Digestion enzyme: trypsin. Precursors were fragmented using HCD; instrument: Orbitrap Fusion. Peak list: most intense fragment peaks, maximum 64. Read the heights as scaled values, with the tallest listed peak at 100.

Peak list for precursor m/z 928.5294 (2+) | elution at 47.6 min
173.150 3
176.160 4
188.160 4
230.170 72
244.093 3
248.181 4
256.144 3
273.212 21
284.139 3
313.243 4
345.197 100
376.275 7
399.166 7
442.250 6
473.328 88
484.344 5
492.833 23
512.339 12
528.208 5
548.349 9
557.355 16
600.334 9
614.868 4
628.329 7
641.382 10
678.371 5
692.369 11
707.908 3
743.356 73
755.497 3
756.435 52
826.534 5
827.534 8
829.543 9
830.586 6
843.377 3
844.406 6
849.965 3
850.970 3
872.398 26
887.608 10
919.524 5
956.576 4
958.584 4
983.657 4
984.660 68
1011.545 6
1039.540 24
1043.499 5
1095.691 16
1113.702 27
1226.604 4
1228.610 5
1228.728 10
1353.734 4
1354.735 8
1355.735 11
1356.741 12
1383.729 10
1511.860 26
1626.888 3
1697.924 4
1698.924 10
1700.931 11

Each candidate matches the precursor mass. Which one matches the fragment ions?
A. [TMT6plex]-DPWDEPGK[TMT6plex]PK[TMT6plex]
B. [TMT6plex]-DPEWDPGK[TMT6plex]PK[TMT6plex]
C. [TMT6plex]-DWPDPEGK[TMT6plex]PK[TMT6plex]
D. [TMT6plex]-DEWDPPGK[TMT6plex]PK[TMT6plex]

Choice A ([TMT6plex]-DPWDEPGK[TMT6plex]PK[TMT6plex]).

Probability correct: 0.99
Fragment annotation: cleaved tag at 230.170, int PW-CO at 256.144, int PW at 284.139, b1 at 345.197, y1 at 376.275, int PWD at 399.166, b2 at 442.250, y2 at 473.328, y5(2+) at 492.833, int PGK[TMT6plex] at 512.339, int PWDE at 528.208, y6-H2O(2+) at 548.349, y6(2+) at 557.355, a3 at 600.334, y7(2+) at 614.868, b3 at 628.329, int EPGK[TMT6plex] at 641.382, b8(2+) at 692.369, y8(2+) at 707.908, b4 at 743.356, y9(2+) at 756.435, y3 at 830.586, a5 at 844.406, b5 at 872.398, y4 at 887.608, prec-H2O(2+) at 919.524, y5 at 984.660, y6-H2O at 1095.691, y6 at 1113.702, y7 at 1228.728, a8 at 1355.735, a8 M+1 at 1356.741, b8 at 1383.729, y9 at 1511.860